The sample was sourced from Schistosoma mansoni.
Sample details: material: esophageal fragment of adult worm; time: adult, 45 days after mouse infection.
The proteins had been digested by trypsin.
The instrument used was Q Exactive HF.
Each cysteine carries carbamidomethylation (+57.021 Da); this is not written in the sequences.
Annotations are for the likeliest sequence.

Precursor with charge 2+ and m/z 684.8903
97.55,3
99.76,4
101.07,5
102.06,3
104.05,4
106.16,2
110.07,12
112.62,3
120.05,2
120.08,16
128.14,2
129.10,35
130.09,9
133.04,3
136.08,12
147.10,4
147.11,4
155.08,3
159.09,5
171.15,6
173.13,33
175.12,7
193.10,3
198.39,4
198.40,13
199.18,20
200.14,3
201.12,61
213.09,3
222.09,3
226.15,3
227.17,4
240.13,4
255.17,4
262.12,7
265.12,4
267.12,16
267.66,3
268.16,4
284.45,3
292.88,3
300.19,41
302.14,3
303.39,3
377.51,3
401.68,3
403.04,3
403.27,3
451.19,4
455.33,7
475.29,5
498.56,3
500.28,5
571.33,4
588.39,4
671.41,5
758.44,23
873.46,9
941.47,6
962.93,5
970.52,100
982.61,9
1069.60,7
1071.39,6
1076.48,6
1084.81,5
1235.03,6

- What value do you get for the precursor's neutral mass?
  From (m/z − 1.00728) × 2 we get 1367.766 Da.

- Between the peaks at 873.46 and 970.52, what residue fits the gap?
  A difference of 97.06 is observed; it matches proline (P), residue mass 97.05.

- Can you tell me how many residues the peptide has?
  Number of residues: 14.

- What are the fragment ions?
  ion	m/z
y1+ +K	147.11
y5+	475.29
y7+ +PV	671.41
y8+ +S	758.44
y9+ +D	873.46
y10+ +P	970.52
y11+ +V	1069.60
b2+ +SI	201.12
b3+ +V	300.19
y1-H2O+	129.10
y1-NH3+	130.09
a2+	173.13
internal-PD	213.09
internal-PVA	268.16

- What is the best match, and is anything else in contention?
  1. SIVVPDSPVAGSLK (99%)

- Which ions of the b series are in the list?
  b2 and b3.